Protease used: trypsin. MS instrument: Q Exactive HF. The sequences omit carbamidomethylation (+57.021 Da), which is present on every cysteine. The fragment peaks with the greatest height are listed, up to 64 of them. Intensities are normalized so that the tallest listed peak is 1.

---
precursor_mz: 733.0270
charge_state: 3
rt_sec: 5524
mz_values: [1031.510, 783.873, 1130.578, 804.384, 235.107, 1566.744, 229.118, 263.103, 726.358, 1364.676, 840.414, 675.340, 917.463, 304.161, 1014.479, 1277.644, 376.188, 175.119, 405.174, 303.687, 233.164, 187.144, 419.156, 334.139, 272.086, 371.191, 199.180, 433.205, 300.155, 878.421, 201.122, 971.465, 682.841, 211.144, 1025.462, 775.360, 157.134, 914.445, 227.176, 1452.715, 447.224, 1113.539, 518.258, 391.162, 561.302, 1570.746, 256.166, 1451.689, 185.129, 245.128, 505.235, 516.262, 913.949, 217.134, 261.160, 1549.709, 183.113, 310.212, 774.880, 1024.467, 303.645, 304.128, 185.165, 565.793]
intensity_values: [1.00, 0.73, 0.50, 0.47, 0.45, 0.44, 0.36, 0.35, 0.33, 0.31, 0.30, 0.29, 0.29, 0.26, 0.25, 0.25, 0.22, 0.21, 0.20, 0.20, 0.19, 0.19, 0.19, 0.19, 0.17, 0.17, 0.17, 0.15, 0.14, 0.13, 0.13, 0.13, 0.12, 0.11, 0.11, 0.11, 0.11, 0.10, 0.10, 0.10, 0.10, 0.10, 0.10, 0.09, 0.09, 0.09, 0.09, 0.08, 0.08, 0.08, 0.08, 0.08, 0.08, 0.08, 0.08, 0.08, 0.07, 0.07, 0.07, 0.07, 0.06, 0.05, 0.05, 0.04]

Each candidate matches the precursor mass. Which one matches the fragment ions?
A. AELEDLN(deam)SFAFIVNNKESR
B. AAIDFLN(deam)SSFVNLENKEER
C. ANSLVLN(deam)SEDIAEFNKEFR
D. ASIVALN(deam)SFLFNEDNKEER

Candidate B: AAIDFLN(deam)SSFVNLENKEER. Per candidate, the matched b and y ions number 1 for A, 23 for B, 1 for C and 7 for D.

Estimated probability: 0.99
Annotation: 175.119 y1 | 304.161 y2 | 433.205 y3 | 561.302 y4 | 675.340 y5 | 804.384 y6 | 917.463 y7 | 1031.510 y8 | 516.262 y8(2+) | 1130.578 y9 | 565.793 y9(2+) | 1277.644 y10 | 1364.676 y11 | 682.841 y11(2+) | 726.358 y12(2+) | 1566.744 y13 | 783.873 y13(2+) | 840.414 y14(2+) | 913.949 y15(2+) | 971.465 y16(2+) | 256.166 b3 | 371.191 b4 | 518.258 b5 | 1014.479 y8-17 | 1113.539 y9-17 | 1549.709 y13-17 | 775.360 y13-17(2+) | 157.134 internal AI-28 | 185.129 internal AI | 201.122 internal ID-28 | 229.118 internal ID | 233.164 internal FL-28 | 235.107 internal SF | 261.160 internal FL | 263.103 internal DF | 300.155 internal AID | 376.188 internal IDF | 447.224 internal AIDF | 914.445 y15(2+) 13C